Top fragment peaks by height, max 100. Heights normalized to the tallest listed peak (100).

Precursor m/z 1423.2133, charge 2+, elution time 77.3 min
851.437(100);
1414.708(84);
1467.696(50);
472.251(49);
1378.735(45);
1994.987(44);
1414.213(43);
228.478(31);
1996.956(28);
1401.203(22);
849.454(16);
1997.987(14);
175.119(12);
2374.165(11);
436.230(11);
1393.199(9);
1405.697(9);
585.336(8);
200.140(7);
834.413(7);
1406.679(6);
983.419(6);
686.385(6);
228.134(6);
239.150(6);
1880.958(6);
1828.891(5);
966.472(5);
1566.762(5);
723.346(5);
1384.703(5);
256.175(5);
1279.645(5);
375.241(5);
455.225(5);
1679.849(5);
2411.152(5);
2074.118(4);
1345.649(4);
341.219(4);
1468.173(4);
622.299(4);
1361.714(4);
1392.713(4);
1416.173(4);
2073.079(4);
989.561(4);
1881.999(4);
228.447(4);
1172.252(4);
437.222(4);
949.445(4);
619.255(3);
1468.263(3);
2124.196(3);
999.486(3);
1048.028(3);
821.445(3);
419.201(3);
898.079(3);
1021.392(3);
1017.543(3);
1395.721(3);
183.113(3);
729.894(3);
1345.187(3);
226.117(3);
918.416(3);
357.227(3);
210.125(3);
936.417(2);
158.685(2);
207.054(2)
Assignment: VRTDITYPAGFMDVISIDKTGENFR
Assignment confidence: 0.99
Mods: none
Mass error: +0.1 ppm
Explained intensity: 72%
Bonds covered: 16 of 24
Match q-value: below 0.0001
Protein: Small ribosomal subunit protein eS4, X isoform (RPS4X, P62701)
Protein positions: 76-100
Assigned peaks:
175.119	y1+
226.117	int. PAG
239.150	b2-NH3+
256.175	b2+
357.227	b3+
419.201	y3-NH3+
436.230	y3+
455.225	b4-NH3+
472.251	b4+
585.336	b5+
619.255	int. PAGFMD
622.299	y5+
686.385	b6+
723.346	y6+
834.413	y7-NH3+
849.454	b7+
851.437	y7+
949.445	y8-NH3+
966.472	y8+
1017.543	b9+
1361.714	y12-NH3+
1378.735	y12+
1414.213	prec-H2O++
1414.708	prec-NH3++
1467.696	b13+
1566.762	b14+
1679.849	b15+
1828.891	y16+
1994.987	b18+
1996.956	y18+
2374.165	y21+

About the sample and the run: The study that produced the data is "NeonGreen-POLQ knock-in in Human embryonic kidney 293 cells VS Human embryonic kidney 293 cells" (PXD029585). The sample analysed here came from Homo sapiens. Nuclear extracts (5 mg) immunoprecipitated with mNeonGreen-Trap magnetic agarose beads, on-bead trypsin/LysC digestion, C18 StageTip desalting; label-free nanoLC-MS/MS on Orbitrap Exploris 480. Recorded for this sample: strain: HEK-293T; material: nuclear extract; extract: mNeonGreen-Trap immunoprecipitation. Proteolysis: trypsin. Acquisition: HCD on Orbitrap Exploris 480.